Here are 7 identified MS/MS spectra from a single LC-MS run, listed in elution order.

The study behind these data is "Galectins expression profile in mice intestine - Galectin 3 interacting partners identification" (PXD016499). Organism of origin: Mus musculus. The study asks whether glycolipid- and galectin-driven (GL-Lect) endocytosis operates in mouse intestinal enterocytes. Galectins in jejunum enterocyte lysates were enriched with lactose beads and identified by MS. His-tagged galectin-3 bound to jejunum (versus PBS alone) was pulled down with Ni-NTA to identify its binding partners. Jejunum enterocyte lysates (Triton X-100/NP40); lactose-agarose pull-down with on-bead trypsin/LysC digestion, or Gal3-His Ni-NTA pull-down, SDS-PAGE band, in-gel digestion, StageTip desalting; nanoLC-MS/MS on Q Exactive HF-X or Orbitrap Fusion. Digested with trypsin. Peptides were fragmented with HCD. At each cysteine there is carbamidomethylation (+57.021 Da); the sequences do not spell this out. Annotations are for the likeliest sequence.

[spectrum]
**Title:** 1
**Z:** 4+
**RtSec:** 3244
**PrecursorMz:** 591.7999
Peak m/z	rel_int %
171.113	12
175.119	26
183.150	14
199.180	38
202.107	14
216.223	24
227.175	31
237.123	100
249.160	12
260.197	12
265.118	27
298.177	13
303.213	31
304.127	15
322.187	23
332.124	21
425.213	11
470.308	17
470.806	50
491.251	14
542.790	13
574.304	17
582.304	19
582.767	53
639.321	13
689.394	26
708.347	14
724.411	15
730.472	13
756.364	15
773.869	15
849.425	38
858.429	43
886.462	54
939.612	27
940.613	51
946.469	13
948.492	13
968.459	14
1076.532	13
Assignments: 175.119 = y1 +R, 303.213 = y2 +K, 689.394 = y6, 849.425 = y7 +C, 425.213 = y7++, 948.492 = y8 +V, 756.364 = y15++, 639.321 = y19+++, 265.118 = b2 +TY, 237.123 = a2
Peptide: TYLAPAHVGSGAYGAVCSAIDKR
Confidence: 90%
Alternative assignments: none
Protein's organism: Mus musculus

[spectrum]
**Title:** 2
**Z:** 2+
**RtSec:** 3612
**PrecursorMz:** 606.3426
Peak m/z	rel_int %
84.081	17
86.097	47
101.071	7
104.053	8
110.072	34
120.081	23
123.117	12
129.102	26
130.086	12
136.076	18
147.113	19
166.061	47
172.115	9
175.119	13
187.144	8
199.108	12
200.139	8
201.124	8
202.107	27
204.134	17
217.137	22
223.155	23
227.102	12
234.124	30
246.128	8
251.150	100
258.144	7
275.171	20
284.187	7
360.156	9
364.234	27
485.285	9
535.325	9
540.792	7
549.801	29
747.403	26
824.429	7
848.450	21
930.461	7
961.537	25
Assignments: 147.113 = y1 +K, 204.134 = y2 +G, 275.171 = y3 +A, 535.325 = y5 +FL, 747.403 = y7 +PD, 848.450 = y8 +T, 961.537 = y9 +L, 549.801 = y10++ +H, 251.150 = b2 +IH, 364.234 = b3 +L, 824.429 = b7, 129.102 = y1-H2O, 130.086 = y1-NH3, 258.144 = y3-NH3, 540.792 = y10-H2O++, 223.155 = a2, 199.108 = internal TP, 360.156 = internal PDF, 84.081 = immonium K-NH3, 86.097 = immonium L/I, 110.072 = immonium H, 120.081 = immonium F
Peptide: IHLTPDFLAGK
Confidence: 99%
Alternative assignments: none
Protein's organism: Mus musculus

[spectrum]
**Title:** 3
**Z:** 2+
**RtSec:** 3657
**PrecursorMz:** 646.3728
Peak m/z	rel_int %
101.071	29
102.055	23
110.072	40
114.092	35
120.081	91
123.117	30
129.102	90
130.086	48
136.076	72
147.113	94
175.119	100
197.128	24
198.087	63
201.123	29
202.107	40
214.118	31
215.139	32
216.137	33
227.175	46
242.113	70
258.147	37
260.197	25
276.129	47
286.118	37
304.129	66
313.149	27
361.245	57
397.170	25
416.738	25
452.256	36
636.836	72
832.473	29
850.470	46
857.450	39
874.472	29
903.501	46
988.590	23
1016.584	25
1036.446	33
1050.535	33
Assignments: 147.113 = y1 +K, 832.473 = b7, 416.738 = b7++, 903.501 = b8 +A, 452.256 = b8++, 1016.584 = b9 +L, 129.102 = y1-H2O, 130.086 = y1-NH3, 258.147 = y2-H2O, 988.590 = a9, 101.071 = immonium Q, 102.055 = immonium E, 120.081 = immonium F
Peptide: RFSSLLQALEK
Confidence: 90%
Alternative assignments: none
Protein's organism: Mus musculus

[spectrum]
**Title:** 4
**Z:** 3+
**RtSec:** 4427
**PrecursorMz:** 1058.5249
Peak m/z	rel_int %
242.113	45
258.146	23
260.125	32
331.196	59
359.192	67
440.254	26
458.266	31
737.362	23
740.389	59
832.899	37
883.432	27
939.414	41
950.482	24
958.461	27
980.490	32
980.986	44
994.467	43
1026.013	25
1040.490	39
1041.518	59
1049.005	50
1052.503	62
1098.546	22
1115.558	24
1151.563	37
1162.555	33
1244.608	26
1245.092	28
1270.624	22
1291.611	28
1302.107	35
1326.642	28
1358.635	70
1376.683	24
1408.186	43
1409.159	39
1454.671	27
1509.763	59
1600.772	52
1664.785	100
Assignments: 740.389 = y6, 958.461 = y8 +AM[+15.9949], 1162.555 = y10 +GF, 1291.611 = y11 +E, 1454.671 = y12 +Y, 1664.785 = y14 +PI, 832.899 = y14++, 1244.608 = y23++, 1302.107 = y24++ +D, 1358.635 = y25++ +L, 1408.186 = y26++ +V, 260.125 = b3 +TTG, 359.192 = b4 +V, 458.266 = b5 +V, 1509.763 = b16, 242.113 = b3-H2O, 440.254 = b5-H2O, 1026.013 = b21-H2O++, 331.196 = a4, 1052.503 = prec-H2O+++, 258.146 = internal TGV
Peptide: TTGVVLDSGDGVTHAVPIYEGFAM[+15.9949]PHSIMR
Confidence: 90%
Alternative assignments: none

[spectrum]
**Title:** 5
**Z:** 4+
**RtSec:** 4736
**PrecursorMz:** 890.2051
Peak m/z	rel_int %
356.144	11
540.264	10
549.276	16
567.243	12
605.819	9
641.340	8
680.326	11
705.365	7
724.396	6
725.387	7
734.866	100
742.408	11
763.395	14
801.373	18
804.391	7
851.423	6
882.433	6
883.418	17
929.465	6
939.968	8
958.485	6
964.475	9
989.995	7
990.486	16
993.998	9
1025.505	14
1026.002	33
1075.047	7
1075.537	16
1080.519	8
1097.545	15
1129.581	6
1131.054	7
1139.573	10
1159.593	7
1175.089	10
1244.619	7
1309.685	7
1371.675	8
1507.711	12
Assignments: 567.243 = y5, 680.326 = y6 +I, 964.475 = y9 +GNI, 989.995 = y19++, 1025.505 = y20++ +A, 1075.047 = y21++ +V, 742.408 = b7, 1097.545 = b10 +PEE, 549.276 = b10++, 605.819 = b11++ +I, 641.340 = b12++ +A, 705.365 = b13++ +Q, 724.396 = b7-H2O, 725.387 = b7-NH3, 1080.519 = b10-NH3, 1175.089 = b23-NH3++, 356.144 = internal PEE, 540.264 = internal PEEIA, 1026.002 = y20++ iso1
Peptide: QSKPVTTPEEIAQVATISANGDKDIGNIISDAM[+15.9949]K
Confidence: 90%
Alternative assignments: none
Protein's organism: Mus musculus

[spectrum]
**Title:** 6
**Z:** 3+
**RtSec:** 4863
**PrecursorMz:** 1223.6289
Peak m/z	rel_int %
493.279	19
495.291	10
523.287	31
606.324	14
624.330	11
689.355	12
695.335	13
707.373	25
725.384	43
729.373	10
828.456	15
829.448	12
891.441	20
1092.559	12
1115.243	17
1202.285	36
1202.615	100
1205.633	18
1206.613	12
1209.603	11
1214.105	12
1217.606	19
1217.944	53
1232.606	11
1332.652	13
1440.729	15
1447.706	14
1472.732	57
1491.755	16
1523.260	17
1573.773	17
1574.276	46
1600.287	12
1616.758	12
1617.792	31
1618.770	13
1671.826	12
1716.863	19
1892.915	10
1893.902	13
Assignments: 493.279 = y4, 695.335 = y6 +SD, 1092.559 = y10, 1205.633 = y11 +I, 1892.915 = y18, 1472.732 = y28++, 1523.260 = y29++ +T, 1573.773 = y30++ +T, 1671.826 = y32++ +PV, 523.287 = b5, 624.330 = b6 +T, 725.384 = b7 +T, 1491.755 = b14, 1232.606 = b24++, 1716.863 = y16-H2O, 1440.729 = y28-CH4SO++, 606.324 = b6-H2O, 707.373 = b7-H2O, 495.291 = a5, 1202.285 = prec-CH4SO+++, 1217.606 = prec-H2O+++, 1217.944 = prec-NH3+++, 1202.615 = prec-CH4SO+++ iso1, 1574.276 = y30++ iso1, 1893.902 = y18 iso1
Peptide: [-17.0265]-QSKPVTTPEEIAQVATISANGDKDIGNIISDAM[+15.9949]KK
Confidence: 90%
Alternative assignments: none
Protein's organism: Mus musculus

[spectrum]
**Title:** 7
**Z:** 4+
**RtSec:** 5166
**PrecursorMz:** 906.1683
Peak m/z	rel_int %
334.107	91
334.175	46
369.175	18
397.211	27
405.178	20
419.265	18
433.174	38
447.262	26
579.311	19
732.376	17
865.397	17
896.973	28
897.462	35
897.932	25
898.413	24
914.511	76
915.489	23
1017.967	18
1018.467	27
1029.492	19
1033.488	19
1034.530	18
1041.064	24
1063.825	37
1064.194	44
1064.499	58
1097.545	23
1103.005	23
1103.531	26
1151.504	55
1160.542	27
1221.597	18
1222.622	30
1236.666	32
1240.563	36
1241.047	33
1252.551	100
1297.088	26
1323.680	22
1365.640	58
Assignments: 732.376 = y7, 1017.967 = y18++, 1103.005 = y20++ +GL, 1160.542 = y21++ +D, 1240.563 = y22++ +C, 1297.088 = y23++ +L, 1063.825 = y29+++, 334.107 = b3 +M[+15.9949]GE, 433.174 = b4 +V, 1029.492 = b10, 865.397 = y15-H2O++, 369.175 = b4-CH4SO, 579.311 = b6-CH4SO, 898.413 = b9-H2O, 405.178 = a4, 1018.467 = y18++ iso1
Peptide: M[+15.9949]GEVPLADSILCDGLTDAFHNYHM[+15.9949]GITAENVAK
Confidence: 90%
Alternative assignments: none
Protein's organism: Mus musculus